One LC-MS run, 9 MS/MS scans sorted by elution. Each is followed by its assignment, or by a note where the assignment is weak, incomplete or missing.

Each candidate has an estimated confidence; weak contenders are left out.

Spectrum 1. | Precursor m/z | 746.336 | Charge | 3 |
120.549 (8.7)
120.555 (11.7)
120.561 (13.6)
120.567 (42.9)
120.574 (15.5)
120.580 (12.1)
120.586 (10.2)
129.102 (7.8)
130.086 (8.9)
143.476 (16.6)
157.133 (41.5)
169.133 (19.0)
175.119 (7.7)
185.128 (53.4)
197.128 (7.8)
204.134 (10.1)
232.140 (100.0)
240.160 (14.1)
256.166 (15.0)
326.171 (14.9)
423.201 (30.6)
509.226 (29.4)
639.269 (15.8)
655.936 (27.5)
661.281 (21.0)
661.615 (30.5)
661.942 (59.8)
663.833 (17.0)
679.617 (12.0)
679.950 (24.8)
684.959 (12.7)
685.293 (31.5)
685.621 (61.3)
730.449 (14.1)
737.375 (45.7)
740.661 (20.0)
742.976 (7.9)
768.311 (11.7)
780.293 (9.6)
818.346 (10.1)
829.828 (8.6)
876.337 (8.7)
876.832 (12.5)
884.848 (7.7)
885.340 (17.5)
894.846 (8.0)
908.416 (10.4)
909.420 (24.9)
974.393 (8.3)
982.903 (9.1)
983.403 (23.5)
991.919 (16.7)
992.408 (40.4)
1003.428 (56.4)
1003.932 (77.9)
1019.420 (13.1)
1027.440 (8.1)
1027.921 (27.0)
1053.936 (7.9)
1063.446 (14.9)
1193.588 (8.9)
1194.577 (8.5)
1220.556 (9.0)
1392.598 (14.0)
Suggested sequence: LAAPVEVEEMEGDNNRNDGR and a sodium ion in place of a proton (+21.982 Da), position not fixed by the fragments
Conf.: 40%
Fragment annotation: 175.119 [y1], 232.140 [y2], 423.201 [y7^2], 509.226 [y9^2], 639.269 [y11^2], 768.311 [y13^2], 661.281 [y17^3], 684.959 [y18^3], 185.128 [b2], 256.166 [b3], 1220.556 [b11], 1392.598 [b13], 1003.428 [b18^2], 884.848 [y15-NH3^2], 982.903 [y17-NH3^2], 1053.936 [y19-NH3^2], 157.133 [a2], 740.661 [precursor-NH3^3], 661.615 [y17^3 13C], 1003.932 [b18^2 13C]

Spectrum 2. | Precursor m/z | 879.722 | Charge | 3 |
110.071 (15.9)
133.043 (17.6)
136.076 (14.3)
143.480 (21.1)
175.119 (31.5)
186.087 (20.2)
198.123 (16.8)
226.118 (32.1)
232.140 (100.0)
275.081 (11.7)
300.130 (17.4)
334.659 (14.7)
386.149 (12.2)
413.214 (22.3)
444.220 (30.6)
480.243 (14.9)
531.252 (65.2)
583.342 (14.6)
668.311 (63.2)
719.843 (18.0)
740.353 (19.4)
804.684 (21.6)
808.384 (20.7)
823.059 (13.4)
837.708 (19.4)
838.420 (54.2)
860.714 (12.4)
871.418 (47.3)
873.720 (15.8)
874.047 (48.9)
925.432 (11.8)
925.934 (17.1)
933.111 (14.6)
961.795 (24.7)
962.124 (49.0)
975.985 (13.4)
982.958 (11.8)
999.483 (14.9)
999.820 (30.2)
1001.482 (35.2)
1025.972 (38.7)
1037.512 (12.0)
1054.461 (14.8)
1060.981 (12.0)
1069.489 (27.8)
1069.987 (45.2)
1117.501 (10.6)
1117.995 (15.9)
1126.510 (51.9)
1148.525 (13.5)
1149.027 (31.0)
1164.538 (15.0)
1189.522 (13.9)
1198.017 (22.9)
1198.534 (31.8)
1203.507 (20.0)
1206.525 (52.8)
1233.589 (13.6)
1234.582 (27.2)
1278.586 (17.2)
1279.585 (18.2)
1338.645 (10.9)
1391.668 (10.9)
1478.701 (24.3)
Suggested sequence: GS[-18.0106]VC[+57.0215]NSSNSFHSLNYYGIHSPDGR
Conf.: 85%
Modifications: dehydration on S2 and carbamidomethylation on C4
Chemical formula: C112H161N35O38S
Theoretical neutral mass: 2636.1462 Da
Fragment annotation: 175.119 [y1], 232.140 [y2], 444.220 [y4], 531.252 [y5], 668.311 [y6], 334.659 [y6^2], 838.420 [y8], 1001.482 [y9], 1164.538 [y10], 1278.586 [y11], 1391.668 [y12], 1478.701 [y13], 808.384 [y14^2], 925.432 [y16^2], 1025.972 [y18^2], 1069.489 [y19^2], 1126.510 [y20^2], 1206.525 [y21^2], 804.684 [y21^3], 837.708 [y22^3], 860.714 [y23^3], 226.118 [b3], 386.149 [b4], 1203.507 [b22^2], 1060.981 [y19-NH3^2], 1117.501 [y20-H2O^2], 1117.995 [y20-NH3^2], 1198.017 [y21-NH3^2], 198.123 [a3], 873.720 [precursor-H2O^3], 874.047 [precursor-NH3^3], 275.081 [int C[+57.0215]N], 110.071 [imm H], 133.043 [imm C(cam)], 136.076 [imm Y], 925.934 [y16^2 13C], 1069.987 [y19^2 13C], 1279.585 [y11 13C]

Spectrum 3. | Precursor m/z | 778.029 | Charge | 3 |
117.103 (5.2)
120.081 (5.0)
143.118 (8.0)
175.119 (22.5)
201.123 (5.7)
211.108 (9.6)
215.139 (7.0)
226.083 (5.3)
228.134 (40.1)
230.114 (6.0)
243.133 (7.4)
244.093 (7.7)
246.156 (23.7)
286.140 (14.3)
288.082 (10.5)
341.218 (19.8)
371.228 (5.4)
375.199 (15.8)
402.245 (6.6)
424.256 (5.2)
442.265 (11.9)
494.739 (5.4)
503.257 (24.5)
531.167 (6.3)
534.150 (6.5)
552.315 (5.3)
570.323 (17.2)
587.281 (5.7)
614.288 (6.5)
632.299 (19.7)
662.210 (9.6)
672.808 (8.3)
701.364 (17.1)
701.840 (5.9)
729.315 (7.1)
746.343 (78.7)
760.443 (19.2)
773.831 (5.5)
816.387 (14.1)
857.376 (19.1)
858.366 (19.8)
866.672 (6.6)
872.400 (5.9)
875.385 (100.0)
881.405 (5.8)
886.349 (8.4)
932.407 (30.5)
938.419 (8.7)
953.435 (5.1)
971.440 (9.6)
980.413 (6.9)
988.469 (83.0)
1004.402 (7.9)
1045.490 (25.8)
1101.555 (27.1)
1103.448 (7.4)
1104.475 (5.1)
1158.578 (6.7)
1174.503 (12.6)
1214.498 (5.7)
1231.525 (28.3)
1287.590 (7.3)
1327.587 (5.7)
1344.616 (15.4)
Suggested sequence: VQLTQMDDD[+57.0215]QLLENEQEAR
Conf.: 45%
Competing matches: VQLTQMDD[+57.0215]DQLLENEQEAR - 20%; VQLTQMD[+57.0215]DDQLLENEQEAR - 5%
Fragment annotation under the best match: 175.119 [y1], 246.156 [y2], 375.199 [y3], 503.257 [y4], 632.299 [y5], 746.343 [y6], 875.385 [y7], 988.469 [y8], 494.739 [y8^2], 1101.555 [y9], 228.134 [b2], 341.218 [b3], 442.265 [b4], 570.323 [b5], 701.364 [b6], 816.387 [b7], 1231.525 [b10], 1344.616 [b11], 614.288 [y5-H2O], 729.315 [y6-NH3], 857.376 [y7-H2O], 858.366 [y7-NH3], 971.440 [y8-NH3], 211.108 [b2-NH3], 424.256 [b4-H2O], 552.315 [b5-H2O], 1214.498 [b10-NH3], 1327.587 [b11-NH3], 215.139 [int LT], 226.083 [int EN-H2O], 230.114 [int TQ], 243.133 [int LE], 244.093 [int EN], 288.082 [int DD[+57.0215]], 531.167 [int DDD[+57.0215]Q], 534.150 [int MDDD[+57.0215]]

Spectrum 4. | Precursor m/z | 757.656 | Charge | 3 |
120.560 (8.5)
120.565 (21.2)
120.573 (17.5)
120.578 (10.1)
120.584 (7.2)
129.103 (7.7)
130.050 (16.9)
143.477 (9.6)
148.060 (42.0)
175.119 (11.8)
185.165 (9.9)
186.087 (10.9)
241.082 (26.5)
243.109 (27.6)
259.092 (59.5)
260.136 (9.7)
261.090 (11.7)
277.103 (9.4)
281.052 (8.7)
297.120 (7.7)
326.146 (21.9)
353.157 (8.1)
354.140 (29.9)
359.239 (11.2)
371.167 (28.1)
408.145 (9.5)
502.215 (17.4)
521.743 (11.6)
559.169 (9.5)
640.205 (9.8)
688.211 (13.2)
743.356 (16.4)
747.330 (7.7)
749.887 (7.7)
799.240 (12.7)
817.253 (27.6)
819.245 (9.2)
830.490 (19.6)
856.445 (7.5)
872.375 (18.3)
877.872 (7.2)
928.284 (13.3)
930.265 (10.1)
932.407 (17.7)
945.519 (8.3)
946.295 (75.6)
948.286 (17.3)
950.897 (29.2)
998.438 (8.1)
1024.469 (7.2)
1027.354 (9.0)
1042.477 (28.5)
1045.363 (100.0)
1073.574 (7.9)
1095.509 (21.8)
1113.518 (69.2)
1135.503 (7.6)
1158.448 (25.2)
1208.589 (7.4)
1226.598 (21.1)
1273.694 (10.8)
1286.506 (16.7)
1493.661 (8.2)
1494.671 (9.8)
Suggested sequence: none found

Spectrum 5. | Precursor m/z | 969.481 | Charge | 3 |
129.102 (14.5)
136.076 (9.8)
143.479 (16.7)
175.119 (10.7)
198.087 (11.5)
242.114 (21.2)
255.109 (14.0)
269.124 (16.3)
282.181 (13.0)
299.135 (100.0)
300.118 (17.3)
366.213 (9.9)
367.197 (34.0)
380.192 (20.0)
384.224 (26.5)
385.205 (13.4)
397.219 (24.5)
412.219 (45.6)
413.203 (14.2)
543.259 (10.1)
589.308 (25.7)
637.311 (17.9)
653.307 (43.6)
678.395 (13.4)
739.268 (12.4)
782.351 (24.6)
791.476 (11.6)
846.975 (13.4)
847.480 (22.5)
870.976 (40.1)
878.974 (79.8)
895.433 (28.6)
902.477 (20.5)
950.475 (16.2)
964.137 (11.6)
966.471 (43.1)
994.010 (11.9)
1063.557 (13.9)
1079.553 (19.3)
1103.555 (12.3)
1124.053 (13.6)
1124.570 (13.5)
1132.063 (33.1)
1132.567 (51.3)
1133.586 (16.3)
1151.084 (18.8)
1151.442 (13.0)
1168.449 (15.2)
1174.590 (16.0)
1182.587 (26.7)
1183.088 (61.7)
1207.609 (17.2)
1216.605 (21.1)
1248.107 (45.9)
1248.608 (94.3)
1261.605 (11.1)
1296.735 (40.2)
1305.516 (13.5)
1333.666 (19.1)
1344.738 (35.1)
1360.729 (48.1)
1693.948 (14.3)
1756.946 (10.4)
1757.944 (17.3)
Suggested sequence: [+26.0157]-TNGIMTGGYNDPGNKPALIALEPM[+15.9949]YAR
Conf.: 85%
Modifications: an acetaldehyde adduct on the N-terminus and oxidation on M24
Theoretical neutral mass: 2905.4102 Da
Fragment annotation: 175.119 [y1], 653.307 [y5], 782.351 [y6], 895.433 [y7], 966.471 [y8], 1079.553 [y9], 1360.729 [y12], 1756.946 [y16], 878.974 [y16^2], 1103.555 [y20^2], 1132.063 [y21^2], 1182.587 [y22^2], 1248.107 [y23^2], 242.114 [b2], 299.135 [b3], 412.219 [b4], 543.259 [b5], 589.308 [y5-CH4SO], 902.477 [y8-CH4SO], 1296.735 [y12-CH4SO], 846.975 [y16-CH4SO^2], 384.224 [a4], 269.124 [int PGN], 282.181 [int PAL], 397.219 [int PGNK], 136.076 [imm Y], 847.480 [y16-CH4SO^2 13C], 1132.567 [y21^2 13C], 1183.088 [y22^2 13C], 1248.608 [y23^2 13C], 1757.944 [y16 13C]

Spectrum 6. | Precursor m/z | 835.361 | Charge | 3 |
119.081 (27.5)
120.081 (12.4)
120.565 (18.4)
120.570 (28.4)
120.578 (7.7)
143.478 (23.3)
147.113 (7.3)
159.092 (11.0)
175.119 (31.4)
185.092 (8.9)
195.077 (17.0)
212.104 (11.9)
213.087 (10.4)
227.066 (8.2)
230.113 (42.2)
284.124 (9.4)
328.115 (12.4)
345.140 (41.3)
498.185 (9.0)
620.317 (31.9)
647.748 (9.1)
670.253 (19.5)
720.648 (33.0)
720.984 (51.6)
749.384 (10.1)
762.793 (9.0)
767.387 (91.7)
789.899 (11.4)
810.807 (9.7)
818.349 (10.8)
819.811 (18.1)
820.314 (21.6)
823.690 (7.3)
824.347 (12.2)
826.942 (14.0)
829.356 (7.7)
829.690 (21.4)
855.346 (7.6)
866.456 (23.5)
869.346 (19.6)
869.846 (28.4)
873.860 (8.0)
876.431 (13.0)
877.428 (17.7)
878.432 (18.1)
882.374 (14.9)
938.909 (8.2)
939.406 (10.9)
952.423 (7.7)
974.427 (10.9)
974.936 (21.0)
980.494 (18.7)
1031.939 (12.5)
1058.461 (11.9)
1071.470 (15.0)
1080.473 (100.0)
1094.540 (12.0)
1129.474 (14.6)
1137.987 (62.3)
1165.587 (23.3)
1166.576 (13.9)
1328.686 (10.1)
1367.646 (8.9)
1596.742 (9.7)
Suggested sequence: TQDPDAIEGTASDANNVFSNLMR with a calcium ion in place of two protons (+37.947 Da); the site is not settled
Conf.: 90%
Fragment annotation: 175.119 [y1], 620.317 [y5], 767.387 [y6], 866.456 [y7], 980.494 [y8], 1094.540 [y9], 1165.587 [y10], 1367.646 [y12], 1596.742 [y15], 882.374 [y16^2], 938.909 [y17^2], 974.427 [y18^2], 1031.939 [y19^2], 1080.473 [y20^2], 720.648 [y20^3], 1137.987 [y21^2], 230.113 [b2], 345.140 [b3], 749.384 [y6-H2O], 873.860 [y16-NH3^2], 1071.470 [y20-H2O^2], 1129.474 [y21-NH3^2], 212.104 [b2-H2O], 213.087 [b2-NH3], 328.115 [b3-NH3], 829.356 [precursor-H2O^3], 829.690 [precursor-NH3^3], 284.124 [int PDA], 120.081 [imm F], 720.984 [y20^3 13C], 939.406 [y17^2 13C], 974.936 [y18^2 13C]

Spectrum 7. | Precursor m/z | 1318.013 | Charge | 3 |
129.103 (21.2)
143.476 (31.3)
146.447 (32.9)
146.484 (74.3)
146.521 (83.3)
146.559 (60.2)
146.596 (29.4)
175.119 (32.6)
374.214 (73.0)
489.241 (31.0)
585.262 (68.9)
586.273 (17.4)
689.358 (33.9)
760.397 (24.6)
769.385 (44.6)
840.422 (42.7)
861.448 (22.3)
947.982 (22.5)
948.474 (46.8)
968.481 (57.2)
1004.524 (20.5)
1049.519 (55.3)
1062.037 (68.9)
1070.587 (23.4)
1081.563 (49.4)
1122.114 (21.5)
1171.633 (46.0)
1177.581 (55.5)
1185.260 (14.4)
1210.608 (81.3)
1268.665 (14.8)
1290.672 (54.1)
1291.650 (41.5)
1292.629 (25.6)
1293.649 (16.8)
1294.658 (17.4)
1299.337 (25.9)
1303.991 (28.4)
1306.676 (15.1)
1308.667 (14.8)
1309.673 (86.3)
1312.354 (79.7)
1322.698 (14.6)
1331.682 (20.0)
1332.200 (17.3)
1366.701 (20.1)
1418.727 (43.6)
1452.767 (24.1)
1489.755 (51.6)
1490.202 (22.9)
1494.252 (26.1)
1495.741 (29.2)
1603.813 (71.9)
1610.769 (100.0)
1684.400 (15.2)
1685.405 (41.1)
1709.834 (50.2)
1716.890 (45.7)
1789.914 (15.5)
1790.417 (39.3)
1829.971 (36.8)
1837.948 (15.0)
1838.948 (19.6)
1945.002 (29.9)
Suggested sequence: none found

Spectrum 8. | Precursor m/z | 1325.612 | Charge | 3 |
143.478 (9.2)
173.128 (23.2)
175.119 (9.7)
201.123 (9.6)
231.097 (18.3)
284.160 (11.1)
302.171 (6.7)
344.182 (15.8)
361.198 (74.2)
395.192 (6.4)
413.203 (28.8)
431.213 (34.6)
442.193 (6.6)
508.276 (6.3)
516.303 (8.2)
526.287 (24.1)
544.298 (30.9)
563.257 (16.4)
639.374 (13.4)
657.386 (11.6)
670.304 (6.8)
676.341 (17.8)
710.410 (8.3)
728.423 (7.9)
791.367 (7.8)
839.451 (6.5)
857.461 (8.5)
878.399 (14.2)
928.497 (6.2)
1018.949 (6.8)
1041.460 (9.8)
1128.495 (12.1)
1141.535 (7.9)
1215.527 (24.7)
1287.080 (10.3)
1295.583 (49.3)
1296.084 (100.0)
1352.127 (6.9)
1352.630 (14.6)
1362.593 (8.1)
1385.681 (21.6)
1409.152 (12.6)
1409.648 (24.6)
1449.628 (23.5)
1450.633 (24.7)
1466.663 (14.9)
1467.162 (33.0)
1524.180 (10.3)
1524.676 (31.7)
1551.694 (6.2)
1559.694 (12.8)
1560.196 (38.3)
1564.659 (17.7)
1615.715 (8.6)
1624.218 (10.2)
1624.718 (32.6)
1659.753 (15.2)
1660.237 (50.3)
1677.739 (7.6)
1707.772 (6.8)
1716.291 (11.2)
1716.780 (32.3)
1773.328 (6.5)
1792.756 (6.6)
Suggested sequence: SITEIIAEADN[+0.9840]NIPSEQIDKDIDSFSSYSDISDWR
Conf.: 70%
Competing matches: SITEIIAEADNN[+0.9840]IPSEQIDKDIDSFSSYSDISDWR - 25%
Fragment annotation under the best match: 175.119 [y1], 361.198 [y2], 563.257 [y4], 676.341 [y5], 791.367 [y6], 878.399 [y7], 1041.460 [y8], 1128.495 [y9], 1215.527 [y10], 1362.593 [y11], 1449.628 [y12], 1564.659 [y13], 1677.739 [y14], 1792.756 [y15], 1295.583 [y22^2], 1352.127 [y23^2], 1409.152 [y24^2], 1466.663 [y25^2], 1524.180 [y26^2], 1559.694 [y27^2], 1624.218 [y28^2], 201.123 [b2], 302.171 [b3], 431.213 [b4], 544.298 [b5], 657.386 [b6], 728.423 [b7], 857.461 [b8], 928.497 [b9], 1385.681 [b13], 1287.080 [y22-NH3^2], 1707.772 [y30-NH3^2], 284.160 [b3-H2O], 413.203 [b4-H2O], 526.287 [b5-H2O], 639.374 [b6-H2O], 710.410 [b7-H2O], 839.451 [b8-H2O], 1141.535 [b11-NH3], 173.128 [a2], 516.303 [a5], 231.097 [int TE], 344.182 [int ITE], 442.193 [int PSEQ], 670.304 [int PSEQID], 1296.084 [y22^2 13C], 1352.630 [y23^2 13C], 1409.648 [y24^2 13C], 1450.633 [y12 13C], 1467.162 [y25^2 13C], 1524.676 [y26^2 13C], 1560.196 [y27^2 13C], 1624.718 [y28^2 13C]

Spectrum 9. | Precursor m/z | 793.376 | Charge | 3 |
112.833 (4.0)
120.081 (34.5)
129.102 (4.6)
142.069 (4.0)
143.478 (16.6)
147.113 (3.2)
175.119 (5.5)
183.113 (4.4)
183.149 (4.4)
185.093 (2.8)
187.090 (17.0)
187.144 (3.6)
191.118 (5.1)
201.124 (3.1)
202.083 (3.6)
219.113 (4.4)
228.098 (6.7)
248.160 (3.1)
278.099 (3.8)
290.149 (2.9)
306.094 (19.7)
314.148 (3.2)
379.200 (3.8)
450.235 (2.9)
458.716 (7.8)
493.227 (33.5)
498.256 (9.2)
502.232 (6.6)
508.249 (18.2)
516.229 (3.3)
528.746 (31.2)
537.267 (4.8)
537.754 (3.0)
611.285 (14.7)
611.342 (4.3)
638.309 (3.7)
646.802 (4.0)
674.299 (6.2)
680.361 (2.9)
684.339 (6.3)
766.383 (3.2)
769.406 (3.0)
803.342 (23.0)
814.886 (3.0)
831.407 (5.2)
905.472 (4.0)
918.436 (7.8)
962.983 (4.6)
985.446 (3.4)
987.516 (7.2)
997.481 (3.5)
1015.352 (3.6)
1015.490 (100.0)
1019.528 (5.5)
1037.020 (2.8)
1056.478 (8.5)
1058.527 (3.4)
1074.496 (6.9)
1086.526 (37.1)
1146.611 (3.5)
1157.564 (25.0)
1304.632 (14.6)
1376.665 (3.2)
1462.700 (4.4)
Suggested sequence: [+43.0058]-MMPLSAEISAFAAPSFFSAMTK
Conf.: 60%
Fragment annotation: 147.113 [y1], 248.160 [y2], 379.200 [y3], 450.235 [y4], 537.267 [y5], 684.339 [y6], 831.407 [y7], 918.436 [y8], 1015.490 [y9], 508.249 [y9^2], 1086.526 [y10], 1157.564 [y11], 1304.632 [y12], 1462.700 [y14], 1037.020 [y20^2], 306.094 [b2], 516.229 [b4], 674.299 [b6], 803.342 [b7], 1074.496 [b10], 129.102 [y1-H2O], 997.481 [y9-H2O], 985.446 [b9-H2O], 1056.478 [b10-H2O], 278.099 [a2], 183.113 [int LS-H2O], 185.093 [int PS], 191.118 [int AF-CO], 201.124 [int LS], 219.113 [int AF], 290.149 [int AFA], 498.256 [int PLSAE], 611.342 [int PLSAEI], 120.081 [imm F]

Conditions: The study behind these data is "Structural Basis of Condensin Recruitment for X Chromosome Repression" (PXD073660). The biological source of the sample is Caenorhabditis elegans. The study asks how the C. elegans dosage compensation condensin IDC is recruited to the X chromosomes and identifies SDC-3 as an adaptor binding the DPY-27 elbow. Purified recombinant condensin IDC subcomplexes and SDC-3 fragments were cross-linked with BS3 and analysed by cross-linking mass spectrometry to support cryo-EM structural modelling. Conditions of this sample: treatment: BS3 cross-linking; dose: 0.5 mM BS3; extract: in-gel trypsin digest of cross-linked bands. Enzymatic digestion was performed using trypsin. Measured on Orbitrap Ascend.